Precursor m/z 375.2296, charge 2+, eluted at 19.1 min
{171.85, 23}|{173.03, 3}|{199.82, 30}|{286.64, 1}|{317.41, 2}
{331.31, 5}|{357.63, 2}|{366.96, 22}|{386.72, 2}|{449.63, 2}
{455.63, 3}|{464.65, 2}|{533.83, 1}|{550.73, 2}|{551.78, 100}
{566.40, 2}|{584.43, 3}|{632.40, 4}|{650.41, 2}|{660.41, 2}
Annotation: 551.78 y5; 357.63 b4
Top candidate: VVSAKVF (99%)
Modifications: none
Elemental formula: C36H60N8O9
Error: -4.9 ppm
Share of listed intensity explained: 48%
Cleavages seen: 2 of 6
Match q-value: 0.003
Observed mass: 748.445 Da
Specificity: one end was not made by the enzyme
Residues the ladder does not order: S3-A4, K5-F7

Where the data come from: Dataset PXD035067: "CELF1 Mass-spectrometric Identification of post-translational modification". Species of origin: Homo sapiens. GFP-trap immunoprecipitation of GFP-CELF1, SDS-PAGE gel excision (50-120 kDa), trypsin or chymotrypsin digestion; nano-LC C18 45 min gradient, Orbitrap Fusion Lumos DDA top 30, CID ion trap MS/MS; Mascot search with phospho and GlyGly modifications. Recorded for this sample: strain: MCF-10A; material: cells, GFP-CELF1 immunoprecipitate gel band; genotype: overexpression of GFP-tagged wild-type CELF1; extract: chymotrypsin digest. Protein digestion was performed with chymotrypsin. The instrument in this experiment was Orbitrap Fusion Lumos; ions were fragmented by CID. Expect fragment mass errors of up to 0.5 m/z.